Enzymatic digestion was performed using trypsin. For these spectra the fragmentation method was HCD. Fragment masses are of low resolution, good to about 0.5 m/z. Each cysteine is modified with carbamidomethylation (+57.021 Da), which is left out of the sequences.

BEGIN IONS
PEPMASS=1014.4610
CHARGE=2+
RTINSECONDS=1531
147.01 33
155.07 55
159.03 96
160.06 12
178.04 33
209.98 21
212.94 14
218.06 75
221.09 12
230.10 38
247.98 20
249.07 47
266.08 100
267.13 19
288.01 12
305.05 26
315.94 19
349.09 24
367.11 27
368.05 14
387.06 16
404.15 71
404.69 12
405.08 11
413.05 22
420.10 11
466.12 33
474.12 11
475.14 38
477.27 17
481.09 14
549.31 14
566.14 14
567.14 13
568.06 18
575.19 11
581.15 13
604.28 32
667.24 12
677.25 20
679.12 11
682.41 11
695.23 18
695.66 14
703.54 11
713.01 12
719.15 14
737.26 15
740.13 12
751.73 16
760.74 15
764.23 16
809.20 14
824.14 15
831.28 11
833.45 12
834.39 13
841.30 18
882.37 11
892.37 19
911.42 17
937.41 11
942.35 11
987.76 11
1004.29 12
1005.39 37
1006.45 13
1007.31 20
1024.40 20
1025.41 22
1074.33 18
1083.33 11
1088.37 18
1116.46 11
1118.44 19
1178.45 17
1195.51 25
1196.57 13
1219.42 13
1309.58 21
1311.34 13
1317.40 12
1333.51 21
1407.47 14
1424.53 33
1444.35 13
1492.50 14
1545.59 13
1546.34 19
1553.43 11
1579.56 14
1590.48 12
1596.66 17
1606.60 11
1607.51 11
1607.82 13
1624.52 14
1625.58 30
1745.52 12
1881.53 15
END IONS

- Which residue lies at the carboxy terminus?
  K = lysine.

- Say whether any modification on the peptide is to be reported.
  No, there is none to report.

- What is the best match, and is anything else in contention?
  1. HQTVTQNTNGNNDEAWAK (99%)

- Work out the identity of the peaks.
  266.08 b(2) | 159.03 W immonium | 218.06 y(2) | 404.15 y(3) | 249.07 b(2)-17 | 475.14 y(4) | 1005.39 parent-18^2 | 147.01 y(1) | 1424.53 b(13) | 466.12 b(4) | 604.28 y(5) | 367.11 b(3) | 1195.51 b(11) | 349.09 b(3)-18 | 1333.51 y(12) | 1309.58 b(12) | 677.25 b(6)-18 | 1007.31 b(9)-17 | 1024.40 b(9) | 247.98 b(2)-18 | 1118.44 y(10) | 892.37 b(8)-18 | 695.23 b(6) | 1596.66 a(15) | 1178.45 b(11)-17 | 809.20 b(7) | 719.15 y(6) | 1624.52 b(15) | 1407.47 b(13)-17 | 1545.59 y(14)-17 | 1219.42 y(11) | 1196.57 b(11) 13C | 1004.29 y(9) | 833.45 y(7) | 667.24 a(6) or y(12)^2 | 1607.51 b(15)-18 13C | 831.28 y(15)^2 | 1606.60 b(15)-18 | 882.37 a(8)

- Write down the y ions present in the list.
  y1, y2, y3, y4, y5, y6, y7, y9, y10, y11, y12 and y15.

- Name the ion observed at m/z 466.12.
  The peak at m/z 466.12 is assigned to b(4), which represents the first 4 residues (HQTV), charge 1+.